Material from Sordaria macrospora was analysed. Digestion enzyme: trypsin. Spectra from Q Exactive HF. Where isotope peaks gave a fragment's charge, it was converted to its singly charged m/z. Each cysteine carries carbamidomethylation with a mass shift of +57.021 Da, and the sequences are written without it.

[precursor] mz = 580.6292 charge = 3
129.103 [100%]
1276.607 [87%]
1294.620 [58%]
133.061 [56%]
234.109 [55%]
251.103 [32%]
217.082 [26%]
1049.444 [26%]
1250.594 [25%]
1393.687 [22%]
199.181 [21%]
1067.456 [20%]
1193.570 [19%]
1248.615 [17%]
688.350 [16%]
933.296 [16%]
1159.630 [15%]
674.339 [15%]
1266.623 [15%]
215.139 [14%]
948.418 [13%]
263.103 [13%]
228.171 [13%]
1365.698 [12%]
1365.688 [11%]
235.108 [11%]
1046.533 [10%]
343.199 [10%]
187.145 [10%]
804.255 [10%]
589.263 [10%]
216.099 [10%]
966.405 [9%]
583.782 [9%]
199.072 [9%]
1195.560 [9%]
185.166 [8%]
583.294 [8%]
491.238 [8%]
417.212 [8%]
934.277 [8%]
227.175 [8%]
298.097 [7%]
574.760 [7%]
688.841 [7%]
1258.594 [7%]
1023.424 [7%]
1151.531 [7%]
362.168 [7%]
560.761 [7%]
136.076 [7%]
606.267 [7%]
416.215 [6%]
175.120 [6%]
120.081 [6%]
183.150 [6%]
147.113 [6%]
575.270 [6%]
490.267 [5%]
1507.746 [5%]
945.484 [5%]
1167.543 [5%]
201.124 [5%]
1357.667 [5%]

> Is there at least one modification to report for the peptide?
No, nothing to report.

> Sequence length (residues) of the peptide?
16 residues.

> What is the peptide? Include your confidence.
VKDFVASHDGHTVITN - 99%

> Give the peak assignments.
y1 at 133.061; y2 at 234.109; b2 at 228.171; b3 at 343.199; b4 at 490.267; b11 at 1193.570; b12 at 1294.620; b13 at 1393.687; y2-H2O at 216.099; y2-NH3 at 217.082; b12-H2O at 1276.607; b13-NH3++ at 688.841; a12 at 1266.623; a13 at 1365.688; int IT-CO at 187.145; int TV at 201.124; int IT at 215.139; int DF-CO at 235.108; int DF at 263.103; Imm-F at 120.081

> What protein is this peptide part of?
Biotin carboxylase (SMACR_09567, A0A8S8ZG96), residues 39 to 54.

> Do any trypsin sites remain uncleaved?
1 altogether: after K2.